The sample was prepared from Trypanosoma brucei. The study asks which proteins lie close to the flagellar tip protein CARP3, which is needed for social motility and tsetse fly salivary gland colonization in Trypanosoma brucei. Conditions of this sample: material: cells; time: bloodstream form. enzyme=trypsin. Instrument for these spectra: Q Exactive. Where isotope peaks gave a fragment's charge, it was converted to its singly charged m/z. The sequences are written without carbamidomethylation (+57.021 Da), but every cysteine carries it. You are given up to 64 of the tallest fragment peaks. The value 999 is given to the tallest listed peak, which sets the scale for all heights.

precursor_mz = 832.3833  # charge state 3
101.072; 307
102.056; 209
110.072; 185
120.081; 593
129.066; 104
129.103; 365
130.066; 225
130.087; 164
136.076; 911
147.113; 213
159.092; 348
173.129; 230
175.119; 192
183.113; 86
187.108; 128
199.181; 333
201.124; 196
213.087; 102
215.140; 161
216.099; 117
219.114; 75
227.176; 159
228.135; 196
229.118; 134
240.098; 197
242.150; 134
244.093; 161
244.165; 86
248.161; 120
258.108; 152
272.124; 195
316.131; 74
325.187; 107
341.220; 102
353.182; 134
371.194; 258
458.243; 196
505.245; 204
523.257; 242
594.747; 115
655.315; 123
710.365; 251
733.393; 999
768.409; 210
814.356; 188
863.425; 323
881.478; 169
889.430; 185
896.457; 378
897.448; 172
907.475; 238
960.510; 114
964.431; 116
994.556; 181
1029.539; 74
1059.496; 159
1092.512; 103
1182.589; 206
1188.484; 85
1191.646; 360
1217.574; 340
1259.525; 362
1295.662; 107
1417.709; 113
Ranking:
- EQLSTM[Oxidation]TDDLQGTYYPLSGMTK	probable
Error: +1.5 ppm
Cleavages seen: 7 of 21
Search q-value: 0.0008
Assigned peaks:
101.072 → Q immonium
102.056 → a1
129.103 → y1-H2O
130.087 → y1-NH3
136.076 → Y immonium
147.113 → y1
240.098 → b2-H2O
248.161 → y2
258.108 → b2
353.182 → b3-H2O
371.194 → b3
505.245 → y5-H2O
523.257 → y5
733.393 → y7
896.457 → y8